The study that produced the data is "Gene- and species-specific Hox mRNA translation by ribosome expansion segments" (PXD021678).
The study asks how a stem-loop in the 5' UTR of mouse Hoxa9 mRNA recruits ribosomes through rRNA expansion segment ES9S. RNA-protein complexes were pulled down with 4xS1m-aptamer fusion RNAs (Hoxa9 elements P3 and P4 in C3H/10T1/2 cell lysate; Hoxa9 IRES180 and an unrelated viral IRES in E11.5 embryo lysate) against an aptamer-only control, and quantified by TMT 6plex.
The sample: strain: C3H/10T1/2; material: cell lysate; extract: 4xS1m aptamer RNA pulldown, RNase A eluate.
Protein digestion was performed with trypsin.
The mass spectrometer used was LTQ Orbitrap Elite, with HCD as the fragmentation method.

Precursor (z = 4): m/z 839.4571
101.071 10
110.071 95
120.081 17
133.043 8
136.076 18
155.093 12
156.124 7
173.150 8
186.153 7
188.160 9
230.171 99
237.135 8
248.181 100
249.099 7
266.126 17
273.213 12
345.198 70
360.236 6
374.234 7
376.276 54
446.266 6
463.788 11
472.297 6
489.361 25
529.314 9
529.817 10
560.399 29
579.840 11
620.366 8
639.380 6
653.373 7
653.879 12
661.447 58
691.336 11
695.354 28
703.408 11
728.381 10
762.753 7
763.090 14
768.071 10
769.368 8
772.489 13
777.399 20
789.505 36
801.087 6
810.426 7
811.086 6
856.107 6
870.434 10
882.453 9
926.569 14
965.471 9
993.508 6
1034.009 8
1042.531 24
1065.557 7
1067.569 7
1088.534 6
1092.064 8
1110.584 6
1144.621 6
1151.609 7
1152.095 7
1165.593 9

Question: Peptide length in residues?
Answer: The peptide has 23 residues.

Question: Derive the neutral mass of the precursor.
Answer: 3353.799 Da, found by subtracting 1.00728 from the m/z and multiplying the difference by 4.

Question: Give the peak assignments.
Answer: 376.276 y1 +K[TMT6plex], 489.361 y2 +I, 560.399 y3 +A, 661.447 y4 +T, 789.505 y5 +Q, 926.569 y6 +H, 463.788 y6(2+), 345.198 b1 +[TMT6plex]-N[Deamidated], 769.368 b5, 882.453 b6 +I, 691.336 b10(2+), 1042.531 b14(2+), 695.354 b14(3+), 1092.064 b15(2+) +V, 728.381 b15(3+), 1165.593 b16(2+) +F, 777.399 b16(3+), 810.426 b17(3+) +V, 856.107 b18(3+) +H, 772.489 y5-NH3, 1034.009 b14-NH3(2+), 237.135 internal VH, 266.126 internal HQ, 101.071 imm. Q, 110.071 imm. H, 120.081 imm. F, 136.076 imm. Y, 230.171 whole tag

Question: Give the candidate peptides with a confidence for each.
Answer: [TMT6plex]-N[Deamidated]GYGFINRNDTK[TMT6plex]EDVFVHQTAIK[TMT6plex]
Assignment confidence: almost certain, 98%
Other contenders: n/a